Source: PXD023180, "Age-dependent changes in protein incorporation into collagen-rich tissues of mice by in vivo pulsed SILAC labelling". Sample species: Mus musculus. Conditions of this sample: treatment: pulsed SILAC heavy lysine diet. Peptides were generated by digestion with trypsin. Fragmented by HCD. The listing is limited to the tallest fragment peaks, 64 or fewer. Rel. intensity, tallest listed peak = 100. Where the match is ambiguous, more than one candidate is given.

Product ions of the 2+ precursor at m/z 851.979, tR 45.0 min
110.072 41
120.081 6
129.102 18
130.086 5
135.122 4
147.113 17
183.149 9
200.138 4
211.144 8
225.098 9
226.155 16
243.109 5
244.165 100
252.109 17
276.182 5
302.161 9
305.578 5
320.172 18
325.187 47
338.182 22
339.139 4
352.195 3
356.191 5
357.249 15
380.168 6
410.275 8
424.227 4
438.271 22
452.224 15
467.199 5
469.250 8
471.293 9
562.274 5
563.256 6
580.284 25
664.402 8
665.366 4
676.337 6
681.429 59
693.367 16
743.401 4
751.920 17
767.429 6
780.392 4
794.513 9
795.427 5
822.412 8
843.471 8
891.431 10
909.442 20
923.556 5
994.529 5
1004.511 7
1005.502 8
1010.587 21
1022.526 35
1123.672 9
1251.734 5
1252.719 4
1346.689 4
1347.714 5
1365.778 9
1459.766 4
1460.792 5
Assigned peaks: y1 +K 147.113 | y2 +P 244.165 | y3 +L 357.249 | y4 +N 471.293 | y6 +PL 681.429 | y7 +I 794.513 | y8 +E 923.556 | y9 +S 1010.587 | y10 +L 1123.672 | y11 +Q 1251.734 | y12 +N 1365.778 | y13++ +H 751.920 | b3 +LSH 338.182 | b4 +N 452.224 | b5 +Q 580.284 | b6 +L 693.367 | b7 +S 780.392 | b8 +E 909.442 | b9 +I 1022.526 | y1-H2O 129.102 | y1-NH3 130.086 | y2-H2O 226.155 | y6-NH3 664.402 | y13-NH3++ 743.401 | b3-H2O 320.172 | b5-H2O 562.274 | b5-NH3 563.256 | b6-NH3 676.337 | b8-H2O 891.431 | b9-H2O 1004.511 | b9-NH3 1005.502 | a4 424.227 | a9 994.529 | p-NH3++ 843.471 | int IP-CO 183.149 | int IP 211.144 | int SH 225.098 | int NQ 243.109 | int HN 252.109 | int PLN 325.187 | int SHN 339.139 | int NQL 356.191 | int HNQ 380.168 | int IPLN 438.271 | int SHNQ 467.199 | H immonium 110.072
Best candidate: LSHNQLSEIPLNLPK
Confidence in the match: near certain
Monoisotopic mass: 1701.9414 Da
Intensity explained: 88%
Bond coverage: 12 of 14
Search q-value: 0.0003
Protein: Asporin (Aspn, Q99MQ4)
Protein's organism: Mus musculus
Measured neutral mass: 1701.943 Da
Specificity: one end was not made by the enzyme
Order not fixed by the main ion series: L1-S2, P10-L11